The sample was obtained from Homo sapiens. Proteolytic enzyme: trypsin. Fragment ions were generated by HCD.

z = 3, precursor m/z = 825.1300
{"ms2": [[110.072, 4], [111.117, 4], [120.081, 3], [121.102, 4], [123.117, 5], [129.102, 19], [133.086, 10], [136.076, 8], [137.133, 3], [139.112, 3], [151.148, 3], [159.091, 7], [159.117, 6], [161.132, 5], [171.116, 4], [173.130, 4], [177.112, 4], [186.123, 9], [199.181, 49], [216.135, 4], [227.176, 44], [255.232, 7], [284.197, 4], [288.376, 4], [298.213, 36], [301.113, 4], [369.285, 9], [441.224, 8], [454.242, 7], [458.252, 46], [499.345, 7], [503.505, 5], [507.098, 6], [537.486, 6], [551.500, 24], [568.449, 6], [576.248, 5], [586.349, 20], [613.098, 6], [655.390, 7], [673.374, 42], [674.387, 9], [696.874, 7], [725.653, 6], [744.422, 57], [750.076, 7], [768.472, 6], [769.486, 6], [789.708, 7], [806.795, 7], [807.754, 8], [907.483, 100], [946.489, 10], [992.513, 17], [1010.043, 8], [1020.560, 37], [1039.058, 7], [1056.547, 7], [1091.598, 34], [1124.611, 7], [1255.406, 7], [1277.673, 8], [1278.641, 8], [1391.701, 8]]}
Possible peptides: {"LLAVGKWLSINGEAIYASKPWR picked at isotope +1": "85%", "LLAVGKWLSIN(+0.98)GEAIYASKPWR": "5%"}
Formula: C117H182N30O29
Monoisotopic mass: 2471.3689 Da
Bond coverage: 13 of 21
Protein: Tissue alpha-L-fucosidase (FUCA1, P04066)
Precursor neutral mass: 2472.368 Da (M+1 peak)
Residues the ladder does not order: V4-G5, K6-W7, L8-I10, G12-E13, P20-R22
Peak annotations (top candidate): 136.076 is imm(Y); 159.091 is imm(W); 186.123 is int(GK); 199.181 is a2; 216.135 is int(SK); 227.176 is b2; 284.197 is int(LAV); 298.213 is b3; 301.113 is int(NGE); 441.224 is y3-17; 454.242 is y7^2; 458.252 is y3; 586.349 is y4; 673.374 is y5; 744.422 is y6; 768.472 is b7; 907.483 is y7; 1010.043 is y17^2; 1020.560 is y8; 1091.598 is y9; 1277.673 is y11; 1391.701 is y12